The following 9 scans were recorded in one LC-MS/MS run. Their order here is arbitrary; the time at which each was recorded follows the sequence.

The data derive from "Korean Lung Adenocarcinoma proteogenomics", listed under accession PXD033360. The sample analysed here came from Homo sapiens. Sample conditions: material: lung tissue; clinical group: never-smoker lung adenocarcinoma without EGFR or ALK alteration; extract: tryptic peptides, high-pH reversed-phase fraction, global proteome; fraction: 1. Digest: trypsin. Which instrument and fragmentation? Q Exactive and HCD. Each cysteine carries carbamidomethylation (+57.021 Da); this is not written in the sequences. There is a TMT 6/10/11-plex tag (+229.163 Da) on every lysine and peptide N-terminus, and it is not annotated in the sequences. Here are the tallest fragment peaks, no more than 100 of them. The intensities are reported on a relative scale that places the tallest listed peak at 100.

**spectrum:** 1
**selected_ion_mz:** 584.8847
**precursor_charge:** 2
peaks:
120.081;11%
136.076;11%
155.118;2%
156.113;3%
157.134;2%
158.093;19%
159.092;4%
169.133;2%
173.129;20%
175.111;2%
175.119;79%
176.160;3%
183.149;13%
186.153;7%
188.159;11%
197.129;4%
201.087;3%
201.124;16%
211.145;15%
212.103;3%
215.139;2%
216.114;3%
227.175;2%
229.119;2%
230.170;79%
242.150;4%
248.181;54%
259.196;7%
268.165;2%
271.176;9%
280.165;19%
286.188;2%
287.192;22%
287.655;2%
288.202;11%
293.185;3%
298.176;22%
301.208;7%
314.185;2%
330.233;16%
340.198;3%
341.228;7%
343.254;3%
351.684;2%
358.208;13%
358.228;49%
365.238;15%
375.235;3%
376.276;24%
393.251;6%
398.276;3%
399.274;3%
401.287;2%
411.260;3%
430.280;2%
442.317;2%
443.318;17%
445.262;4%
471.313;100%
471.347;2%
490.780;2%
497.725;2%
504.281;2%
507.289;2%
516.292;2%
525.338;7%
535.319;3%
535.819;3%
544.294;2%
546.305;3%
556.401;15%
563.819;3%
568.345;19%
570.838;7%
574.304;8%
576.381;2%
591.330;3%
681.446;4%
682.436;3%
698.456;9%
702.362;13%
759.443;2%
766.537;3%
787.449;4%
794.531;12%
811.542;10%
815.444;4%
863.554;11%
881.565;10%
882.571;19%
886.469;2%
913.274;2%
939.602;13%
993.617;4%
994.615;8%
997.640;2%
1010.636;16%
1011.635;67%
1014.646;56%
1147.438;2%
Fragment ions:
y1-NH3 158.093
y1 175.119
intact tag 230.170
a1 259.196
y2-NH3 271.176
PLS-H2O internal 280.165
b1 287.192
y2 288.202
PLS internal 298.176
a2 330.233
y3-NH3 358.208
b2 358.228
y3 375.235
LPLS internal 411.260
a3 443.318
b3 471.313
y5-NH3 568.345
b5 681.446
y6 698.456
a6 766.537
b6 794.531
y7 811.542
b7-H2O 863.554
b7 881.565
y8 882.571
Best hit: GALLPLSIR
Match confidence: high
RT (min): 155.8

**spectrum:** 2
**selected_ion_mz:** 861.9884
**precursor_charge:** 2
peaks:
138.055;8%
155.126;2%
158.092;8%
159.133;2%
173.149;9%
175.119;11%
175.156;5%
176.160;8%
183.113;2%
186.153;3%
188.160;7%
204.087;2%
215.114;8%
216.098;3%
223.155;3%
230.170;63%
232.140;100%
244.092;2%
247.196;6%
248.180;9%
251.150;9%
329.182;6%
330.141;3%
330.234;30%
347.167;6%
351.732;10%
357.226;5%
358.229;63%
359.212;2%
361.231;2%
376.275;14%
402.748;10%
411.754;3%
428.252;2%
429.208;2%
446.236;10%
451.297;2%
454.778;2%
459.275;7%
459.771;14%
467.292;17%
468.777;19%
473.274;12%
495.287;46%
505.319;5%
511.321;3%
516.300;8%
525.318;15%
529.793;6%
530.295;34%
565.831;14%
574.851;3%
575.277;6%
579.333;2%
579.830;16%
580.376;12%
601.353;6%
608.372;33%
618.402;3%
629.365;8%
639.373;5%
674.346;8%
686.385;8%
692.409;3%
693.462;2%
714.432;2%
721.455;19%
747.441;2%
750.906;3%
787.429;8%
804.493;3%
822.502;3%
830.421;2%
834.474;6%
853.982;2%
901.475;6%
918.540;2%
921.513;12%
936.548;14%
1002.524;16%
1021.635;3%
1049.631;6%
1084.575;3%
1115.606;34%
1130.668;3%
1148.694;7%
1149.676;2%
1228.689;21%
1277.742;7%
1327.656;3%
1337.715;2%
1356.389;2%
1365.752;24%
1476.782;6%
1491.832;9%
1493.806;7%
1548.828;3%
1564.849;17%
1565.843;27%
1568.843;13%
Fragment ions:
y1-NH3 158.092
y1 175.119
y2-NH3 215.114
TN internal 216.098
HL-CO internal 223.155
intact tag 230.170
y2 232.140
HL internal 251.150
LTN internal 329.182
y3-NH3 330.141
a1 330.234
y3 347.167
b1 358.229
TNLV internal 428.252
y4-NH3 429.208
y4 446.236
b6-H2O++ 459.771
a2 467.292
b6++ 468.777
b2 495.287
b7++ 525.318
b8++ 574.851
y5 575.277
a3 580.376
b3 608.372
b9++ 639.373
y6 674.346
a4 693.462
b4 721.455
y7 787.429
b5-H2O 804.493
b5 822.502
y8 901.475
b6-H2O 918.540
b6 936.548
y9 1002.524
a7 1021.635
b7 1049.631
y10 1115.606
b8 1148.694
y11 1228.689
b9 1277.742
y12 1365.752
b11 1491.832
Best hit: QHLLTNLVEVDGR
Match confidence: high
RT (min): 134.8

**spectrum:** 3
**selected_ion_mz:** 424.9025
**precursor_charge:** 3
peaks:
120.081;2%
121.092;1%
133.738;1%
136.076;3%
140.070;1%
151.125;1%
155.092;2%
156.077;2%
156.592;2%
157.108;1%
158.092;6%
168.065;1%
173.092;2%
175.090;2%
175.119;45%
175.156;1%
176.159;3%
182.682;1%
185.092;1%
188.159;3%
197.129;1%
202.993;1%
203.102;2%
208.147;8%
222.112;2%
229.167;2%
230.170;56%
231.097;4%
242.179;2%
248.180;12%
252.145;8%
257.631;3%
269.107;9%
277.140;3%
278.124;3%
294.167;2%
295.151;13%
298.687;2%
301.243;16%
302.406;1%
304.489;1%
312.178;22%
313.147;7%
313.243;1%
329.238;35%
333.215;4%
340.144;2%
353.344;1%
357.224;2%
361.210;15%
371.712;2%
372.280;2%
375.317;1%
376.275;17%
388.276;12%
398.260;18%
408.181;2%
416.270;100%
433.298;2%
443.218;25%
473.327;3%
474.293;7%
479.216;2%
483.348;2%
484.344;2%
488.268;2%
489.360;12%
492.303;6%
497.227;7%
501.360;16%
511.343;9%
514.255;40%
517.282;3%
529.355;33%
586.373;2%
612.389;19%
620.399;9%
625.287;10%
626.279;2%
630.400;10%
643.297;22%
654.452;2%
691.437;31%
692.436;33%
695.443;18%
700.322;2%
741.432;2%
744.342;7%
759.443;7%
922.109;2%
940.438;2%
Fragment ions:
y2++ 156.592
y1-H2O 157.108
y1-NH3 158.092
y1 175.119
TE-CO internal 203.102
y3++ 222.112
intact tag 230.170
TE internal 231.097
y4++ 257.631
MH internal 269.107
y2-H2O 294.167
y2-NH3 295.151
a1 301.243
y2 312.178
y5-H2O++ 313.147
b1 329.238
AMH internal 340.144
a2 388.276
b2-H2O 398.260
b2 416.270
y3 443.218
y4-NH3 497.227
a3 501.360
b3-H2O 511.343
y4 514.255
b3 529.355
b4-H2O 612.389
y5-H2O 625.287
b4 630.400
y5 643.297
b5-H2O 741.432
y6 744.342
b5 759.443
Best hit: VSITEAMHR
Match confidence: high
RT (min): 108.3

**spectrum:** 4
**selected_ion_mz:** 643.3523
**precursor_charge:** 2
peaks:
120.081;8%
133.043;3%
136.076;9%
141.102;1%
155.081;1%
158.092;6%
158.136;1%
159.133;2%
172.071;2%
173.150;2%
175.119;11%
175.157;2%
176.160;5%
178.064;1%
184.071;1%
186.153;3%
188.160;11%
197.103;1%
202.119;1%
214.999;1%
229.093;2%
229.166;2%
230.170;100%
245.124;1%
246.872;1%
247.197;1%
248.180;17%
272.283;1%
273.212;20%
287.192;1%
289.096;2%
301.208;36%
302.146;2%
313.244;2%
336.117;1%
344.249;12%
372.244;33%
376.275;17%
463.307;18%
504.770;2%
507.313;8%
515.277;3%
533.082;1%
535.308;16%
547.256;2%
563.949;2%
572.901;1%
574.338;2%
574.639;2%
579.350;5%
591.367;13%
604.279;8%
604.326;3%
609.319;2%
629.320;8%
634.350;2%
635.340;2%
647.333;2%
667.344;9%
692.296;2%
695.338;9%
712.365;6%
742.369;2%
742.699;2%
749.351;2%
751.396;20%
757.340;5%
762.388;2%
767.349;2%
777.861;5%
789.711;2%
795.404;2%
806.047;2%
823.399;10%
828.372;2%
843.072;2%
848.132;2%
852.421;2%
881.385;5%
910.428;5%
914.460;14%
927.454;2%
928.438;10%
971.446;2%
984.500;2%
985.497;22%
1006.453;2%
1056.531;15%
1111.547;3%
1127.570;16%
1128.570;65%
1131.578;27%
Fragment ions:
imm. C(cam) 133.043
imm. Y 136.076
intact tag 230.170
a1 273.212
b1 301.208
a2 344.249
b2 372.244
y1 376.275
y2 463.307
a3 507.313
b3 535.308
y3-NH3 574.338
y3 591.367
precursor-H2O++ 634.350
a4 667.344
b4 695.338
y4 751.396
a5 795.404
b5 823.399
b6 910.428
y5 914.460
y6 985.497
Best hit: AAYCQSK
Match confidence: high
RT (min): 87.6

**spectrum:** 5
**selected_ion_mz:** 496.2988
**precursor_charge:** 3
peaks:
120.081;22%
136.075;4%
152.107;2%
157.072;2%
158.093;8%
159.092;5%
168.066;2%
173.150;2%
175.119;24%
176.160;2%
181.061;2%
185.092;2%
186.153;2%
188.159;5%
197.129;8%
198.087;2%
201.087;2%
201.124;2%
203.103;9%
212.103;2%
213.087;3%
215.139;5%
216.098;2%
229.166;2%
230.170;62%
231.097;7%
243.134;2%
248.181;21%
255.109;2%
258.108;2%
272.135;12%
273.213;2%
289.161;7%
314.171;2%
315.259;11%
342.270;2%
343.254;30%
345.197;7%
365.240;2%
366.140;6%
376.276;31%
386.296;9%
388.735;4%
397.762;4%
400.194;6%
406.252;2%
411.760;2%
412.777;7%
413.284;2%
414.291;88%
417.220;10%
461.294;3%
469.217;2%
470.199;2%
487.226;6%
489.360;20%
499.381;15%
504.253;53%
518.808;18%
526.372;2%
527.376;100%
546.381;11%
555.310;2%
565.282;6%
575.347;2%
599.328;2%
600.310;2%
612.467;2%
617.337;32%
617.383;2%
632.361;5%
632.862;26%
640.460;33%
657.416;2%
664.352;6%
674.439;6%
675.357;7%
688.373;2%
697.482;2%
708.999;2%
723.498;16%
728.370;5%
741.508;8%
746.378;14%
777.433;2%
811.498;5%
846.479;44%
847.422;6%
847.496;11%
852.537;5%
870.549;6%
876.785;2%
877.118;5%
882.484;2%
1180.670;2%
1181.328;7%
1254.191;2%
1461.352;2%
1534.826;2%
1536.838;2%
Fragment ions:
y1-NH3 158.093
y1 175.119
LT-H2O internal 197.129
SQ-H2O internal 198.087
LS internal 201.124
TE-CO internal 203.103
TE-H2O internal 213.087
LT internal 215.139
SQ internal 216.098
intact tag 230.170
TE internal 231.097
EL internal 243.134
y2-NH3 272.135
y2 289.161
a1 315.259
b1 343.254
a2 386.296
y3-NH3 400.194
b2 414.291
y3 417.220
y4-NH3 487.226
a3 499.381
y4 504.253
b3 527.376
y5-H2O 599.328
y5-NH3 600.310
a4 612.467
y5 617.337
b4 640.460
b5-H2O 723.498
y6-H2O 728.370
b5 741.508
y6 746.378
y7 847.422
b6-H2O 852.537
b6 870.549
Best hit: LALLTELSQNR
Match confidence: high
RT (min): 166.0

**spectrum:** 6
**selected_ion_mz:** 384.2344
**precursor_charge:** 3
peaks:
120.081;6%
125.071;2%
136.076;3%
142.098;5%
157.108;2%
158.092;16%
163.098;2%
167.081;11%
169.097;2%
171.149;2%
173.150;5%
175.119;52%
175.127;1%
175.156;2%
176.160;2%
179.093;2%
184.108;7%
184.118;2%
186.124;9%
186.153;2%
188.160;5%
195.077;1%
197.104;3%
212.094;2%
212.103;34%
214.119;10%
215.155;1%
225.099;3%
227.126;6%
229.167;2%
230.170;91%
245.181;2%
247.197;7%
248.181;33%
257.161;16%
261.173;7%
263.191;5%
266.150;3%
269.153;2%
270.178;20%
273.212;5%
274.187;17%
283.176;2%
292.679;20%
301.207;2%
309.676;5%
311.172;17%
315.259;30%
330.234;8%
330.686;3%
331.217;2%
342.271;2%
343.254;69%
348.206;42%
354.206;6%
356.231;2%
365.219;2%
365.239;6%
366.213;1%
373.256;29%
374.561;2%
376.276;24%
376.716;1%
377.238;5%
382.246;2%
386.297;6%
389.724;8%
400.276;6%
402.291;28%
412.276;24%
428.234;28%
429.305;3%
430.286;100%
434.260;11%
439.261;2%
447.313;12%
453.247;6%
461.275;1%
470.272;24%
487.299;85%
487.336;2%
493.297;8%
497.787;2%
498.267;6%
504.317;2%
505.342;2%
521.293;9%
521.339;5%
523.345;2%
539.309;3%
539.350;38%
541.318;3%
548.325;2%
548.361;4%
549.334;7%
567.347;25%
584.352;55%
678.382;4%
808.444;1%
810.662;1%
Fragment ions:
y1-H2O 157.108
y1-NH3 158.092
y1 175.119
PN-CO internal 184.108
NV-CO internal 186.124
SH-CO internal 197.104
PN internal 212.103
NV internal 214.119
SH internal 225.099
intact tag 230.170
y2-NH3 257.161
y2 274.187
y5++ 292.679
PNV internal 311.172
a1 315.259
b1 343.254
y3-NH3 356.231
y3 373.256
b5++ 389.724
a2 402.291
b2-H2O 412.276
b2 430.286
b6++ 439.261
y4-NH3 470.272
y4 487.299
a3 539.350
b3-H2O 549.334
b3 567.347
y5 584.352
y7 808.444
Best hit: LSHPNVVR
Match confidence: high
RT (min): 83.6

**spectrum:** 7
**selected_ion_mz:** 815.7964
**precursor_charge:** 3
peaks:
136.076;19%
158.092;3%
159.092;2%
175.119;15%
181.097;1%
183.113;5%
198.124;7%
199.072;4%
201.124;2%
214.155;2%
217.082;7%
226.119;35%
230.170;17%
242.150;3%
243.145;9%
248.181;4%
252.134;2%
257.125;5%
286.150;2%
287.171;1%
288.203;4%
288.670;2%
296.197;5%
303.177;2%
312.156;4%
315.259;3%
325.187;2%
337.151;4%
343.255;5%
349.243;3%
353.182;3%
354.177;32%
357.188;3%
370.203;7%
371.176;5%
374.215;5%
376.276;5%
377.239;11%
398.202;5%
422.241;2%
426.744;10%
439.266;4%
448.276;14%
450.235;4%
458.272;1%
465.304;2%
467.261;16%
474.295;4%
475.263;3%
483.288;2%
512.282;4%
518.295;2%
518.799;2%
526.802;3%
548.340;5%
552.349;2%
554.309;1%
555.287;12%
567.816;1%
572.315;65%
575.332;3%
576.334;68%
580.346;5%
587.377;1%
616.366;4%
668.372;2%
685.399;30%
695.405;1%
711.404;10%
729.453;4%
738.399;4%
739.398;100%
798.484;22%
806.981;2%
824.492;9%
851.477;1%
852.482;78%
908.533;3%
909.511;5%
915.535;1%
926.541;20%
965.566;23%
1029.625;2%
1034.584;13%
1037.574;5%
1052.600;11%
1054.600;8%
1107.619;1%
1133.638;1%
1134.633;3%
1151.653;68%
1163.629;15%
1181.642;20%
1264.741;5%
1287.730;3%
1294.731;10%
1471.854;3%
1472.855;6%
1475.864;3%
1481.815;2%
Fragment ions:
imm. Y 136.076
y1-NH3 158.092
y1 175.119
IS-H2O internal 183.113
PQ-CO internal 198.124
SE-H2O internal 199.072
IS internal 201.124
QI-CO internal 214.155
SE internal 217.082
PQ internal 226.119
intact tag 230.170
QI internal 242.150
QQ internal 257.125
y2-NH3 286.150
y2 303.177
a1 349.243
PQQ internal 354.177
y3-NH3 357.188
y3 374.215
b1 377.239
PTAQ internal 398.202
b2 448.276
LPQQ internal 467.261
y4 475.263
QYLI internal 518.295
y9-H2O++ 518.799
a3 548.340
y5-H2O 554.309
y5-NH3 555.287
y10-NH3++ 567.816
y5 572.315
b3 576.334
PQQIL internal 580.346
y6-NH3 668.372
y6 685.399
a4 711.404
b4 739.398
y7 798.484
a5 824.492
b5 852.482
y8-H2O 908.533
y8-NH3 909.511
y8 926.541
b6 965.566
b7-H2O 1034.584
y9-NH3 1037.574
b7 1052.600
y9 1054.600
y10-H2O 1133.638
y10-NH3 1134.633
y10 1151.653
b8-H2O 1163.629
b8 1181.642
y11 1264.741
b9 1294.731
Best hit: FAQYLISELPQQILPTAQR
Match confidence: high
RT (min): 178.6

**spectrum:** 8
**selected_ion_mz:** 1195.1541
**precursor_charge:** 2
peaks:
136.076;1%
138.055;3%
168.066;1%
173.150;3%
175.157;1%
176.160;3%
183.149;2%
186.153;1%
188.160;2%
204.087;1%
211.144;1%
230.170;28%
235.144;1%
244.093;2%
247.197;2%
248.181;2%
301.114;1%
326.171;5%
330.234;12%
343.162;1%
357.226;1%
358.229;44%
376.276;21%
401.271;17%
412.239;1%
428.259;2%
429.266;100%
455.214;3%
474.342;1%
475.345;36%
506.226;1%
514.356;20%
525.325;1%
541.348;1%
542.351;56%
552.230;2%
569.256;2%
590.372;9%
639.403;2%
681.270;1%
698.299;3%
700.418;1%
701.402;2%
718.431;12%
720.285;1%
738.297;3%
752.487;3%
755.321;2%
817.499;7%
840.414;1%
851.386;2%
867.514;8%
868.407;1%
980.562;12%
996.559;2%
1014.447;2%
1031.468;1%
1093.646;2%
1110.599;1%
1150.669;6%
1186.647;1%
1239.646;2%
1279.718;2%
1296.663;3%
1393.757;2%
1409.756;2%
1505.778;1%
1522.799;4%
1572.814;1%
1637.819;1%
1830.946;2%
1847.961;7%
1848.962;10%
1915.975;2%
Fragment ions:
imm. Y 136.076
IP-CO internal 183.149
IP internal 211.144
intact tag 230.170
EN internal 244.093
NEG internal 301.114
PLD internal 326.171
a1 330.234
VQD internal 343.162
b1 358.229
y1 376.276
a2 401.271
b2-NH3 412.239
b2 429.266
PLDE internal 455.214
y2 475.345
YVQD internal 506.226
a3 514.356
b3-NH3 525.325
b3 542.351
PLDEN internal 569.256
y3 590.372
b4 639.403
PLDENE internal 698.299
y4-H2O 700.418
y4-NH3 701.402
y4 718.431
b5 752.487
y5 817.499
b6 867.514
y6 980.562
b7 996.559
y7 1093.646
b8 1110.599
y8 1150.669
precursor-NH3++ 1186.647
b9 1239.646
y9 1279.718
b10 1296.663
y10 1393.757
b11 1409.756
y11-NH3 1505.778
y11 1522.799
b12 1572.814
y12 1637.819
y14-NH3 1830.946
y14 1847.961
y14 isotope 1848.962
Best hit: QAIPLDENEGIYVQDVK
Match confidence: high
RT (min): 154.1

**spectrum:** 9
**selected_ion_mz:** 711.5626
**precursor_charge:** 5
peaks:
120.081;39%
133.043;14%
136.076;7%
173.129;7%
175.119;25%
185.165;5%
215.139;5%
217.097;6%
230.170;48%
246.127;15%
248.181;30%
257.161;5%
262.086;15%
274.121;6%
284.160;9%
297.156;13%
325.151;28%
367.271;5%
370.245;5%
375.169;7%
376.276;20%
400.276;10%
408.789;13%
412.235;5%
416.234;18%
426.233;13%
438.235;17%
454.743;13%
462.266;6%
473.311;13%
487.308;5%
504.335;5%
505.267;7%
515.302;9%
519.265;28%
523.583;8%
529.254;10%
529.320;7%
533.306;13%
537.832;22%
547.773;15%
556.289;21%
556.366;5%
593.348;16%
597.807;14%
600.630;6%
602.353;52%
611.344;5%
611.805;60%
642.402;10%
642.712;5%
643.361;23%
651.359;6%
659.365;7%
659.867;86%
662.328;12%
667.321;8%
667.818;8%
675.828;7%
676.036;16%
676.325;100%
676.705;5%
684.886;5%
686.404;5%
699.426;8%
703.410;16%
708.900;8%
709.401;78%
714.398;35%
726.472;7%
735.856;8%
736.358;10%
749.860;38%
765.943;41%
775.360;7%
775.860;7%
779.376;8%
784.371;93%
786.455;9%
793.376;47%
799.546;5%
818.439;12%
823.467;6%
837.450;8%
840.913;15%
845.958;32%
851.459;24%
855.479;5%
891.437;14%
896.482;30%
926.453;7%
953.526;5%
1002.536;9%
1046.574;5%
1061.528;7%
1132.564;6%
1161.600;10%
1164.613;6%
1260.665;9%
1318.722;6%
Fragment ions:
imm. F 120.081
imm. C(cam) 133.043
intact tag 230.170
y2++ 367.271
ITC internal 375.169
y1 376.276
b2 416.234
b6++ 426.233
b7++ 454.743
a3 487.308
b3 515.302
b8++ 519.265
b9++ 547.773
b10++ 611.805
b4 643.361
b11-H2O++ 667.321
b11-NH3++ 667.818
b11++ 676.325
a5 686.404
b5 714.398
b12++ 749.860
b13-H2O++ 784.371
b13++ 793.376
a6 823.467
b14-H2O++ 840.913
b6 851.459
y7-CH4SO 1318.722
Best hit: ADVQAHGEGQEFSITCLVDEEEM(+15.99)KK
Match confidence: high
Looks chimeric with: LEGLGSSEADQDGLASTVR, charge 3, m/z 712.03; its peaks: y1 175.119, y4 462.266, b3 529.320, y5 533.306, b4 642.402, b5 699.426, y7 703.410, b6 786.455, y8 818.439, b8 1002.536, y10 1061.528, y11 1132.564
RT (min): 144.6